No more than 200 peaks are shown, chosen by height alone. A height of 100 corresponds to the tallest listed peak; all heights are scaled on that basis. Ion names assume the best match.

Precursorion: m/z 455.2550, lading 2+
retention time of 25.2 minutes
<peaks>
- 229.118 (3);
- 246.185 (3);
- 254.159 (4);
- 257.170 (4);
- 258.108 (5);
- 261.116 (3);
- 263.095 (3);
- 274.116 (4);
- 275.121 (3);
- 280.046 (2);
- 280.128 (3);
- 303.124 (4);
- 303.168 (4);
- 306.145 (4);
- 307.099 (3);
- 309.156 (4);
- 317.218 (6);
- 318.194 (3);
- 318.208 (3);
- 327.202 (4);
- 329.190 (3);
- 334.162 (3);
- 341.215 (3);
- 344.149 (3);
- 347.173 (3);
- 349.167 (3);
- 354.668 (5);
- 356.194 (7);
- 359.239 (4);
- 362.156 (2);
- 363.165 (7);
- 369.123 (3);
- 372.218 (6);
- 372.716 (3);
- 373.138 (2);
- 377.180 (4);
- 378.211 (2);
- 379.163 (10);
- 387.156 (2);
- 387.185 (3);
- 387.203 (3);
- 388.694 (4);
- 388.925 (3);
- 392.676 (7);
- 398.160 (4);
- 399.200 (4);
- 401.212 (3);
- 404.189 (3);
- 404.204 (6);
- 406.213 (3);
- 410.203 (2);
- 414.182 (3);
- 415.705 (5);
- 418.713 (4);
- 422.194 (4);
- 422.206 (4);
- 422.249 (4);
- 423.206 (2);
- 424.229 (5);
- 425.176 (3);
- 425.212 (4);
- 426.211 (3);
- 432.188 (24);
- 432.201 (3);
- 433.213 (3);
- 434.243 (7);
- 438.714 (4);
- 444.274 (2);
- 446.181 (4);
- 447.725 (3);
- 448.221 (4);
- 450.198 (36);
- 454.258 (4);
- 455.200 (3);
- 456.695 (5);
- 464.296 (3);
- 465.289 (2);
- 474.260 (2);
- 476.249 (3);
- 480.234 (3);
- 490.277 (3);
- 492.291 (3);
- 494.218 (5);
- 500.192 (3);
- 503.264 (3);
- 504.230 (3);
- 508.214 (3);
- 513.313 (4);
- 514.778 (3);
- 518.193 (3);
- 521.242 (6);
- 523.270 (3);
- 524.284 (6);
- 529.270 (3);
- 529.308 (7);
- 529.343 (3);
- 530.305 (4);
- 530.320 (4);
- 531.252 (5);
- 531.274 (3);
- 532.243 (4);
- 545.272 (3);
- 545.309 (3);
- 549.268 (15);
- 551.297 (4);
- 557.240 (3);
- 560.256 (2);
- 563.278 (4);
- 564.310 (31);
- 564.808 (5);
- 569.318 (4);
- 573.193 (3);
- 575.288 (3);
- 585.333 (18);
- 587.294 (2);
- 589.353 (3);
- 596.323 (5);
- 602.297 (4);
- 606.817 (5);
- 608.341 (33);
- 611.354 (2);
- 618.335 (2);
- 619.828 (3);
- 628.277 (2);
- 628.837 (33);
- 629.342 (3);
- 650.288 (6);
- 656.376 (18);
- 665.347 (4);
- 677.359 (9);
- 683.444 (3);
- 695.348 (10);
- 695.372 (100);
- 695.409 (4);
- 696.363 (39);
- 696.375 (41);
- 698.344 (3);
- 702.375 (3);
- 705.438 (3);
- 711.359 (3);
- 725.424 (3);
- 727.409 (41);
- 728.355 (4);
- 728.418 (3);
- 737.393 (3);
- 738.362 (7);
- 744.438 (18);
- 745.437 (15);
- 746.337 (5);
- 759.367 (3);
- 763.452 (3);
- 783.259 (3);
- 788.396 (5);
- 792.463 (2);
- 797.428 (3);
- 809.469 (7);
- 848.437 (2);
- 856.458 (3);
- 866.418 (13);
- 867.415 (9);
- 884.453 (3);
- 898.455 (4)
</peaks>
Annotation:
246.185	y2
317.218	y3
608.341	y6
695.372	y7
677.359	y7-18
575.288	b6-18
696.375	y7 iso1
Candidate: TLSGSFAVK (confident, 98%)
PTMs: none
Calculated monoisotopic mass: 908.4967 Da
Precursor error: -1.4 ppm
Explained intensity: 19%
Cleavages seen: 4 of 8
Protein: Ribonucleoside-diphosphate reductase (CCNA_03607, A0A0H3CC10)
Measured neutral mass: 908.495 Da
Order not shown by the fragments: T1-L2, G4-F6, V8-K9

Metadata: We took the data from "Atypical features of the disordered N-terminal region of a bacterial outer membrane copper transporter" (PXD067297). Taxon: Caulobacter vibrioides NA1000. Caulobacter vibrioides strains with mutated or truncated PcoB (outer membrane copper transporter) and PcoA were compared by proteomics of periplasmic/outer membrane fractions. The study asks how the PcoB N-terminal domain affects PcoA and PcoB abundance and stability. Recorded for this sample: strain: NA1000; medium: PYE. Digested with trypsin. Data acquired on timsTOF Pro.